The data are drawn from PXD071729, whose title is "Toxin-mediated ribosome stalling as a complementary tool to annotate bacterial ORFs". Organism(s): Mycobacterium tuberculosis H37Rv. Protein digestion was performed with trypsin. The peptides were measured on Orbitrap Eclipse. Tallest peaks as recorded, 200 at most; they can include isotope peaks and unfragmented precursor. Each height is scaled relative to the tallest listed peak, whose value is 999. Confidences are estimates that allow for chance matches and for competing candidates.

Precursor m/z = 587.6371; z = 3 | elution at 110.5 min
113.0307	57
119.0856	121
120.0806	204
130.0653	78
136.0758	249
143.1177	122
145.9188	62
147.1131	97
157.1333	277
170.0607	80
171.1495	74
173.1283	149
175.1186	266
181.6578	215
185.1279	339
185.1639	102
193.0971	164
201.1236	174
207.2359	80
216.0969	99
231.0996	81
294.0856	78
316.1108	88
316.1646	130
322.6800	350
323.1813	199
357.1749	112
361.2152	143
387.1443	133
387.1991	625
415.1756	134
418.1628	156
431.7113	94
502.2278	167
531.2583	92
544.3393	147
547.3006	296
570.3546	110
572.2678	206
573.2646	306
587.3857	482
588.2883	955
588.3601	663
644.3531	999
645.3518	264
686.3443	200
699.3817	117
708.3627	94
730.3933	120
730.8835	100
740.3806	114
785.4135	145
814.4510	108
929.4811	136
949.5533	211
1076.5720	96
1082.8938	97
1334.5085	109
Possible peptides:
- NTDQLLFDGLPWVSR [very strong]
Modified residues: none
Share of listed intensity explained: 30%
Cleavages seen: 9 of 14
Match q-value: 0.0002
Taxon: Mycobacterium tuberculosis
Neutral mass: 1759.889 Da
Residues whose order the peaks leave open: N1-T2, D3-L5, G9-L10, V13-S14
Annotated peaks: {"120.0806": "imm. F", "175.1186": "y1", "216.0969": "b2", "322.6800": "y5^2", "323.1813": "y5^2 13C", "357.1749": "int DQL", "361.2152": "y3", "547.3006": "y4", "572.2678": "b5", "644.3531": "y5", "645.3518": "y5 13C", "814.4510": "y7", "929.4811": "y8", "1076.5720": "y9"}